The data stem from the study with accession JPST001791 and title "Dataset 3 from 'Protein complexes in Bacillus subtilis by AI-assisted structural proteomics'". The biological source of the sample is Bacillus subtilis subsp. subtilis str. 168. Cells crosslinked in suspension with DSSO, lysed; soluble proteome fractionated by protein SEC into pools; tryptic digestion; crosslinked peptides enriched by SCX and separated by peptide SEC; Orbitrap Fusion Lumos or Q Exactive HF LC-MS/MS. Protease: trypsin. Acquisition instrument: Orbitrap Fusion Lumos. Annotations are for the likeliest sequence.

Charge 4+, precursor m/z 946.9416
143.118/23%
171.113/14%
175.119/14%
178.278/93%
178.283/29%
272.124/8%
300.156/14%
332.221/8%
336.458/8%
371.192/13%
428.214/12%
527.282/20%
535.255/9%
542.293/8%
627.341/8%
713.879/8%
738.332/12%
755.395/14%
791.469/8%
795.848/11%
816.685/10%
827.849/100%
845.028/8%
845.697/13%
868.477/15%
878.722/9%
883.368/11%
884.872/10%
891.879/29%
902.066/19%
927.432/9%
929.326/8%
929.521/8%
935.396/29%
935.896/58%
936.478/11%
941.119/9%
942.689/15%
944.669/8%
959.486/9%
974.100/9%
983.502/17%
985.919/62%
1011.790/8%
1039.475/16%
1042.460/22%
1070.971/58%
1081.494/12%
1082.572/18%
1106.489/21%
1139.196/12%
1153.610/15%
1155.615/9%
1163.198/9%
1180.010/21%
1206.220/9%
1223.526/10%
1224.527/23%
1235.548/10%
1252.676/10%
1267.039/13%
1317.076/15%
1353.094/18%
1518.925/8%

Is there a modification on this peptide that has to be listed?
Yes. To be listed: oxidation on M16 and oxidation on M32.

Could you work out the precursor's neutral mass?
It comes to 3783.737 Da, via (m/z − 1.00728) × 4.

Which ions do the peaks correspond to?
175.119 y1
827.849 y15++
891.879 y16++
935.396 y17++
985.919 y18++
1042.460 y19++
1070.971 y20++
1106.489 y21++
1180.010 y22++
1223.526 y23++
1267.039 y24++
845.028 y24+++
171.113 b2
300.156 b3
371.192 b4
428.214 b5
527.282 b6
755.395 b8
868.477 b9
983.502 b10
1082.572 b11
1153.610 b12
1252.676 b13
795.848 y15-CH4SO++
883.368 y16-NH3++
143.118 a2
942.689 prec-NH3++++
272.124 internal GVD
935.896 y17++ isotope

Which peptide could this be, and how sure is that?
#1 AVEAGVDIIDVAVSSM(ox)AGLTSQPSASGFYHAM(ox)EGNDR	0.99

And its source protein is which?
Pyruvate carboxylase (pyc, Q9KWU4), residues 756 to 792.

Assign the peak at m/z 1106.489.
That peak, m/z 1106.489, is y21++: the last 21 residues (AGLTSQPSASGFYHAMEGNDR), charge 2+.

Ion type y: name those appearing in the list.
y1, y15, y16, y17, y18, y19, y20, y21, y22, y23 and y24.